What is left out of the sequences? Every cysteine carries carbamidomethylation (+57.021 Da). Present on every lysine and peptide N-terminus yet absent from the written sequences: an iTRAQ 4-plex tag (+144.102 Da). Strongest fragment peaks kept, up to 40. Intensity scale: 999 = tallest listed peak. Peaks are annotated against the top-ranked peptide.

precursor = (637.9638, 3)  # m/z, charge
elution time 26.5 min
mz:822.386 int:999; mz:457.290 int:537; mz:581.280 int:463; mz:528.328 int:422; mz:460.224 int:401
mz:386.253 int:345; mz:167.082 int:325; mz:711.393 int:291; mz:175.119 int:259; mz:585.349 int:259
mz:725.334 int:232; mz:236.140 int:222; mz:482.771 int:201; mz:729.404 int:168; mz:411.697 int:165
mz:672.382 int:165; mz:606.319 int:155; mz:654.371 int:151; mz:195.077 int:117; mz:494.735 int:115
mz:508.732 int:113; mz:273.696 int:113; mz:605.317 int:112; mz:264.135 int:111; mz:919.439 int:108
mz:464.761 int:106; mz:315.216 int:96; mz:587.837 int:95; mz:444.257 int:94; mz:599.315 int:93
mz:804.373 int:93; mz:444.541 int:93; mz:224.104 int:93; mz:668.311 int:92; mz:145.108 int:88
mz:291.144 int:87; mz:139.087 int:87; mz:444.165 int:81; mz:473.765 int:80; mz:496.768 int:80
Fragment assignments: [(175.119, "y1 +R"), (581.280, "y5"), (291.144, "y5++"), (668.311, "y6 +S"), (725.334, "y7 +G"), (822.386, "y8 +P"), (411.697, "y8++"), (919.439, "y9 +P"), (460.224, "y9++"), (315.216, "b2 +VA"), (386.253, "b3 +A"), (457.290, "b4 +A"), (528.328, "b5 +A"), (585.349, "b6 +G"), (672.382, "b7 +S"), (729.404, "b8 +G"), (804.373, "y8-H2O"), (494.735, "y10-H3PO4++"), (654.371, "b7-H2O"), (711.393, "b8-H2O"), (145.108, "intact tag")]
ID: VAAAAGSGPS(+79.97)PPGSPGHDR
Est. probability: 99%
Mods: phosphorylation on S10
Chemical formula: C74[13C]3H123N25[15N]O29P
Calculated mass: 1910.8758 Da
Intensity explained: 70%
Backbone bonds with an ion: 13 of 18
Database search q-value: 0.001
Protein's organism: Homo sapiens

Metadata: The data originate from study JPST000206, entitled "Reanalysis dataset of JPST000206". The sample was sourced from Homo sapiens. Conditions of this sample: strain: HCT116; material: cells; extract: IMAC phosphopeptide enrichment; itraq mix: metastatic clone (116, 117) and non-metastatic parent clone (114, 115). Protein cleavage by trypsin. Instrument | LTQ Orbitrap Velos.